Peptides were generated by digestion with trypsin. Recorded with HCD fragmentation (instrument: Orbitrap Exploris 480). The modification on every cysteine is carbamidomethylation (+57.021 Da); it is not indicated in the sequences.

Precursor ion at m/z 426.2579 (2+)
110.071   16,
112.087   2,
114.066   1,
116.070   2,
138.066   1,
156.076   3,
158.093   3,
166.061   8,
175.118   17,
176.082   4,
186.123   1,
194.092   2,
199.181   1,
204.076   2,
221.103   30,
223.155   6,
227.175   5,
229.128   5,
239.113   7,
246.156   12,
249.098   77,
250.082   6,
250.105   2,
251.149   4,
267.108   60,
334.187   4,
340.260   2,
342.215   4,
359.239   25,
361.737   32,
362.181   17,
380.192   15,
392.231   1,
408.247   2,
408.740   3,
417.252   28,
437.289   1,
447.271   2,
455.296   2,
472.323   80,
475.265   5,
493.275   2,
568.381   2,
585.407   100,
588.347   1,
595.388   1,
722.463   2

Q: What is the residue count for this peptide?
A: 7 residues in total.

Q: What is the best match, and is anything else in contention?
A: EHILLAR - near certain

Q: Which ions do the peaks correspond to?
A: 175.118 [y1 +R], 246.156 [y2 +A], 359.239 [y3 +L], 472.323 [y4 +L], 585.407 [y5 +I], 722.463 [y6 +H], 361.737 [y6++], 267.108 [b2 +EH], 380.192 [b3 +I], 493.275 [b4 +L], 158.093 [y1-NH3], 229.128 [y2-NH3], 342.215 [y3-NH3], 455.296 [y4-NH3], 568.381 [y5-NH3], 249.098 [b2-H2O], 362.181 [b3-H2O], 475.265 [b4-H2O], 588.347 [b5-H2O], 239.113 [a2], 417.252 [precursor-H2O++], 199.181 [internal-IL-CO], 223.155 [internal-HI-CO], 227.175 [internal-IL], 251.149 [internal-HI], 340.260 [internal-ILL], 110.071 [imm. H], 112.087 [imm. R-NH3]

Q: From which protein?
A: Elongation factor Tu (tuf, Q8A463, Bacteroides thetaiotaomicron), residues 118 to 124; number of other genes with the same peptide: 3.

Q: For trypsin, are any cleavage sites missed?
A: No.

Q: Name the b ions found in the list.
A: b2, b3 and b4.

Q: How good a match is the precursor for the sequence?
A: The theoretical value, m/z 426.2585, yields a relative error of -1.5 ppm.